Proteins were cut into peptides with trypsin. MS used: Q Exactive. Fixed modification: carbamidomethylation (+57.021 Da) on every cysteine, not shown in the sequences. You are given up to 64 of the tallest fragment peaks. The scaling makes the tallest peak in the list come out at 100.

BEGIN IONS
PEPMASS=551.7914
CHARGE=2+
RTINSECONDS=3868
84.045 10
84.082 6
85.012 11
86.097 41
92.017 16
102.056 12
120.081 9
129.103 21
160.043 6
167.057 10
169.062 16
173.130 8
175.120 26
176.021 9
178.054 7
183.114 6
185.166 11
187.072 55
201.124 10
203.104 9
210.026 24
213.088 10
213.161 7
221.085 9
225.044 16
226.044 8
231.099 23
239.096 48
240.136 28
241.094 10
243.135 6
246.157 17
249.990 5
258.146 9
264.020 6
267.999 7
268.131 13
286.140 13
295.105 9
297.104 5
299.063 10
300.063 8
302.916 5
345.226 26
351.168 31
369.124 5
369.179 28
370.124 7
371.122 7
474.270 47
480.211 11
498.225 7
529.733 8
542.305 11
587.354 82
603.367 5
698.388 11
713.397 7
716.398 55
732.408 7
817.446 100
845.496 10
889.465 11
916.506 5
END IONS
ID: EGVTELEVAR (99%)
Mods: none
Mass error: +1.5 ppm
Matched intensity: 60%
Bond coverage: 8 of 9
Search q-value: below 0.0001
Observed mass: 1101.568 Da
Order not fixed by the main ion series: E1-G2
What each peak is:
175.120,y1
246.157,y2
345.226,y3
474.270,y4
587.354,y5
716.398,y6
817.446,y7
916.506,y8
187.072,b2
286.140,b3
698.388,y6-H2O
169.062,b2-H2O
268.131,b3-H2O
369.179,b4-H2O
498.225,b5-H2O
102.056,a1
258.146,a3
173.130,internal VT-CO
183.114,internal VT-H2O
201.124,internal VT
203.104,internal TE-CO
213.088,internal TE-H2O
231.099,internal TE
243.135,internal EL
84.045,immonium E-H2O
86.097,immonium L/I